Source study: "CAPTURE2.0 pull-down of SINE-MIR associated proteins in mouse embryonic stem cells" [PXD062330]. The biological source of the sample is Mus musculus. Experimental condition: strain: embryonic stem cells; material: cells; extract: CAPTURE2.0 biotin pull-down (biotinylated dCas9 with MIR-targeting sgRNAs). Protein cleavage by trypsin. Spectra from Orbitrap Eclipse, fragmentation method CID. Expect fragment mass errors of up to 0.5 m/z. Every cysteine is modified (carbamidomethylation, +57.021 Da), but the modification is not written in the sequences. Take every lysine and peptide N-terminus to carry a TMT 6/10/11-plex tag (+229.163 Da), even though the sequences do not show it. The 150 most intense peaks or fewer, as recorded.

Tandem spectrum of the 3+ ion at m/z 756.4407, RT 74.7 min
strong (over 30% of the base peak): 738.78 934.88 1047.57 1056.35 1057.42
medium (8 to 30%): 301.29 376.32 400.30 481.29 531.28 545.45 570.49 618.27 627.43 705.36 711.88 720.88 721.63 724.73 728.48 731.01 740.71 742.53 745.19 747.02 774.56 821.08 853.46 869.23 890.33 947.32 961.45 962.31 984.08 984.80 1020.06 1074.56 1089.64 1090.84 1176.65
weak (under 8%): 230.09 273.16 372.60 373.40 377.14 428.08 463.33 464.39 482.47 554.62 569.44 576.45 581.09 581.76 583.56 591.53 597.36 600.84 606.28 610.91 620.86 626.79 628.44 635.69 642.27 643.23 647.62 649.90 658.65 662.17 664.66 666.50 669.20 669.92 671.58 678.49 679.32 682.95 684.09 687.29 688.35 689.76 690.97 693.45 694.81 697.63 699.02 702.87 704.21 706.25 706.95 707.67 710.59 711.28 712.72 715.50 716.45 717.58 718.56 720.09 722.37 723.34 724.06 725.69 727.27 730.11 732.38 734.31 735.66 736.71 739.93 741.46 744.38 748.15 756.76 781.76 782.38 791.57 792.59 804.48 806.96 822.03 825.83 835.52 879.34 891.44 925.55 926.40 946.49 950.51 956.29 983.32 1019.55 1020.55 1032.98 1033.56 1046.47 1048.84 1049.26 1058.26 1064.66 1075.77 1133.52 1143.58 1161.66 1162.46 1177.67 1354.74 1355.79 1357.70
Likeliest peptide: AVMSSGQALSPIIRPLLER
Estimated confidence: 0.98
Mods: only the fixed ones | Intensity explained: 26% | Bond coverage: 11 of 18 | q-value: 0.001 | Protein: ATPase family, AAA domain containing 2B (Atad2b, E9Q166)
Annotated peaks: 1047.57: b18^2; 934.88: y17^2; 869.23: y16^2; 984.08: y18^2; 890.33: b7; 1089.64: y9-17; 400.30: b2; 531.28: b3; 301.29: b1; 618.27: b4; 627.43: y5; 705.36: b5; 481.29: b8^2; 961.45: b8; 1074.56: b9; 1176.65: y10-17; 821.08: b14^2; 1161.66: b10; 706.25: b5 13C; 891.44: b7 13C; 628.44: y5 13C